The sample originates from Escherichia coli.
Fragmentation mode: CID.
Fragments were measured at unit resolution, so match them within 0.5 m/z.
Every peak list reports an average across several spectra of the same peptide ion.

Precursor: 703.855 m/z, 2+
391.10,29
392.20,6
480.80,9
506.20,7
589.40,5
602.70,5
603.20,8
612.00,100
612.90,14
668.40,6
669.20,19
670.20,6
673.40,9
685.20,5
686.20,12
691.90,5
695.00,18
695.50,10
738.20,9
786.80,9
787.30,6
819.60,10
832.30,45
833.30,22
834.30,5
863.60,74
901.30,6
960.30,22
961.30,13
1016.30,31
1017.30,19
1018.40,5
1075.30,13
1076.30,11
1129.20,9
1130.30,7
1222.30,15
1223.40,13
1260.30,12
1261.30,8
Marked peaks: 391.10: y3+; 392.20: y3+ iso1; 480.80: y7++; 506.20: y4+; 602.70: y9-H2O++; 612.00: y9++; 668.40: y10++; 669.20: y5+; 670.20: y5+ iso1; 695.00: parent-H2O++; 695.50: parent-NH3++; 738.20: b6+; 832.30: y6+; 833.30: y6+ iso1; 901.30: b7+; 960.30: y7+; 961.30: y7+ iso1; 1016.30: b8+; 1017.30: b8+ iso1; 1075.30: y8+; 1076.30: y8+ iso1; 1222.30: y9+; 1223.40: y9+ iso1; 1260.30: b10+; 1261.30: b10+ iso1
Assignment: AIFDKYYDLMK
How sure: 99%
Modifications: none
Share of listed intensity explained: 71%
Cleavages seen: 9 of 10
Protein match: 2-hydroxy-3-oxopropionate reductase (garR, P0ABQ2)
Protein positions: 141-151
Residues the ladder does not order: L9-M10